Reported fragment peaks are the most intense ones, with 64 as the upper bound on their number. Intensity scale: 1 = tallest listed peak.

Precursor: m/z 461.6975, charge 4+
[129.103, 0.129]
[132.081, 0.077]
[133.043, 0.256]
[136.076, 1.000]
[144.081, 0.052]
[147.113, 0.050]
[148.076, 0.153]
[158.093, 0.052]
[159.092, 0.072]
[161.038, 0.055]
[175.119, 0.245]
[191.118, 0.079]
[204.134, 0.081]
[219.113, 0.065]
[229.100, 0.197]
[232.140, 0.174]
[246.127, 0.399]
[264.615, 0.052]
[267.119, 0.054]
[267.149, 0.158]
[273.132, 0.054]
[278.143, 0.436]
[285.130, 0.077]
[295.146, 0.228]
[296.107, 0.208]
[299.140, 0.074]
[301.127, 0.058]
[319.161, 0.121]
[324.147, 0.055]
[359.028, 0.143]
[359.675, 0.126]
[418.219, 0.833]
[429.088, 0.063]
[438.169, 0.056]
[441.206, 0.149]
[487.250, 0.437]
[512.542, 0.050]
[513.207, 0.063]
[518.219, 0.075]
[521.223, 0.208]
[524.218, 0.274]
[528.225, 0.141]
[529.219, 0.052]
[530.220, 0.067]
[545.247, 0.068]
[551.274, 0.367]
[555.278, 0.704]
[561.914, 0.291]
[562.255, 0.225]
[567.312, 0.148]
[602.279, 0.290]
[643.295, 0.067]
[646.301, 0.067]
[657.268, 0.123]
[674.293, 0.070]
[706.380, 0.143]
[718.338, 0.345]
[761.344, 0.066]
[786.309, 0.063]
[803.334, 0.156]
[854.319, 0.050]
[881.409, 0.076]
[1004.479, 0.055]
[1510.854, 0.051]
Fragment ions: imm. Y 136.076 | y3 418.219 | y4 555.278 | y4^2 278.143 | a2 246.127 | y5 718.338 | y12^3 561.914 | y11^3 524.218 | a1 133.043 | y1 175.119 | y7^2 521.223 | y2 232.140 | b6 803.334 | y6^2 441.206 | b4-NH3 528.225 | y5^2 359.675 | b5-NH3 657.268 | y6 881.409 | imm. W 159.092 | b5 674.293 | b4 545.247 | internal-RDEE 530.220 | a5 646.301 | b6-NH3 786.309 | internal-YH 301.127 | internal-HW 324.147 | b4^2 273.132 | y1-NH3 158.093 | b4-NH3^2 264.615
Suggested sequence: C(+57.02)IRDEEC(+57.02)YYHWGR - 99%
Elemental formula: C79H110N24O24S2
Calculated monoisotopic mass: 1842.7566 Da
Stretches of unproven order: R3-D4

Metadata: The sample is from Homo sapiens. Sample details: strain: LoVo. Peptides were produced with trypsin as the protease. Fragmentation by HCD.